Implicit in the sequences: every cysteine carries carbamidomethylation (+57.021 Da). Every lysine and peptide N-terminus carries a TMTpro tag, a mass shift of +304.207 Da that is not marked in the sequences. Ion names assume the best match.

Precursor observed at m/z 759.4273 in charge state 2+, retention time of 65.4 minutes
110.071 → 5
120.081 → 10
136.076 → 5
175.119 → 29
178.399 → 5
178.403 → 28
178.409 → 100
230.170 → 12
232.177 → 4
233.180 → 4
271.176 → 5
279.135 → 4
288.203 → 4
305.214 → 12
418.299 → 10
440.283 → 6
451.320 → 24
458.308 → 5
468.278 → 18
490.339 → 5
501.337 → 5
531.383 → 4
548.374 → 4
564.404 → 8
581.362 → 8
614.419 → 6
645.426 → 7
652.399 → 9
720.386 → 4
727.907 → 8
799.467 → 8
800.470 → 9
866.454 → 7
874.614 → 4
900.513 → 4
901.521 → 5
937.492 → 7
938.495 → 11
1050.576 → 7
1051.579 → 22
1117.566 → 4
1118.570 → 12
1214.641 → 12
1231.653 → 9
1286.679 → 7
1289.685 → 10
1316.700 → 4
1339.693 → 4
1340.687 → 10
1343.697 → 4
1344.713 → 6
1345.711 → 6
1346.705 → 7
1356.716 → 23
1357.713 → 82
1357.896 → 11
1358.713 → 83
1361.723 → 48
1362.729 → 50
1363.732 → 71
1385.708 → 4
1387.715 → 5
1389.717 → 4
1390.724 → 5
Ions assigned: {"175.119": "y1", "288.203": "y2", "458.308": "y4", "866.454": "y7", "937.492": "y8", "1050.576": "y9", "468.278": "b1", "581.362": "b2", "652.399": "b3", "799.467": "b4", "900.513": "b5", "1117.566": "b7", "271.176": "y2-NH3", "440.283": "a1", "120.081": "immonium F", "136.076": "immonium Y", "305.214": "cleaved tag"}
Possible identities:
1) YLAFTCGLIR - high, 90%
Modifications: only the fixed ones
Formula: C64[13C]7H113N15[15N]2O17S
Monoisotopic mass: 1516.8397 Da
Mass error: +0.3 ppm
Intensity explained: 16%
Bonds covered: 9 of 9
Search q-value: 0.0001
Taxon: Homo sapiens
Stretches of unproven order: none

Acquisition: The sample material stems from Homo sapiens. For digestion, trypsin was used. The mass spectrometer used was Orbitrap Fusion Lumos, with HCD as the fragmentation method.